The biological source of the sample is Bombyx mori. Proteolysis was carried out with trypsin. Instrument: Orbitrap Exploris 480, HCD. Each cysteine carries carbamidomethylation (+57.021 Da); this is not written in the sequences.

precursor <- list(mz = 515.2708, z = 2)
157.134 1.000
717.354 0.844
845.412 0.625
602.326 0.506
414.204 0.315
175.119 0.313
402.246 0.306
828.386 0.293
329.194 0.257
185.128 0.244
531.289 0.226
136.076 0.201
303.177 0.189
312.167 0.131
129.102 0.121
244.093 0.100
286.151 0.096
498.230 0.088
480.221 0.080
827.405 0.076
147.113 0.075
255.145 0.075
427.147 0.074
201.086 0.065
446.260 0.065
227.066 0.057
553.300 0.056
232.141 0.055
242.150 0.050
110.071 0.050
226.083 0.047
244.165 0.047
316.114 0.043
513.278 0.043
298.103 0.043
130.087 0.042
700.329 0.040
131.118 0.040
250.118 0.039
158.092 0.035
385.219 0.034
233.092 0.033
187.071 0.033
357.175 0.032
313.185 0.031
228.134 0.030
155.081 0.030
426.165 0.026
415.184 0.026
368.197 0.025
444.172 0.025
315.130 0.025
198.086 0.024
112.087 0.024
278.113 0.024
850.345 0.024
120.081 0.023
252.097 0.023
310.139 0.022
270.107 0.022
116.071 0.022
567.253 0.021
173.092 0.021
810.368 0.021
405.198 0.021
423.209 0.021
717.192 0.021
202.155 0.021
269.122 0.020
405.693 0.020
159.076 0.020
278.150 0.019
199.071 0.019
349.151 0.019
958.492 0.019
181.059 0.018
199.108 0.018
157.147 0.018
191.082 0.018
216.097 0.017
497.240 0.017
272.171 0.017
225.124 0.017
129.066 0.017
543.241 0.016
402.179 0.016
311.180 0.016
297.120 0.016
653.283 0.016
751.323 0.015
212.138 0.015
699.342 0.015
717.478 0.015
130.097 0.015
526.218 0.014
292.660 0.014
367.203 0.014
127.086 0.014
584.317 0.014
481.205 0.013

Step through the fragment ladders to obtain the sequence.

The precursor, m/z 515.2708 with charge state 2+, has neutral mass 1028.527 Da.

y series from the C-terminal end, starting value H2O + H+ (19.018):
y1 175.119: +156.101 = R
y2 303.177: +128.058 = Q
y3 402.246: +99.069 = V
y4 531.289: +129.043 = E
y5 602.326: +71.037 = A
y6 717.354: +115.028 = D
y7 845.412: +128.058 = Q
y8 958.492: +113.080 = L/I
Final y -> MH+: 71.04 = A

b ions: N-terminus first, starting mass one proton (1.007):
b2 185.128: +184.121 = perhaps A + L/I (order unknown)
b3 313.185: +128.057 = Q

It matches ALQDAEVQR, which is 1028.525 Da by calculation. The steps do not tell L from I, so the letters chosen there are not shown by the ladders.

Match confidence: very high
Peak annotations:
112.09	imm(R-NH3)
157.13	a2+
158.09	y1-NH3+
159.08	DA-CO internal
173.09	AE-CO internal
175.12	y1+
185.13	b2+
187.07	DA internal
201.09	AE internal
216.10	QD-CO internal
228.13	VQ internal
242.15	LQ internal
244.09	QD internal
286.15	y2-NH3+
292.66	y5-H2O++
298.10	DAE-H2O internal
303.18	y2+
313.19	b3+
315.13	QDA internal
316.11	DAE internal
357.18	LQD internal
385.22	y3-NH3+
402.25	y3+
414.20	y7-H2O++
415.18	DAEV internal
423.21	y7++
444.17	QDAE internal
513.28	y4-H2O+
531.29	y4+
584.32	y5-H2O+
602.33	y5+
699.34	y6-H2O+
700.33	y6-NH3+
717.35	y6+
827.41	y7-H2O+
828.39	y7-NH3+
845.41	y7+
958.49	y8+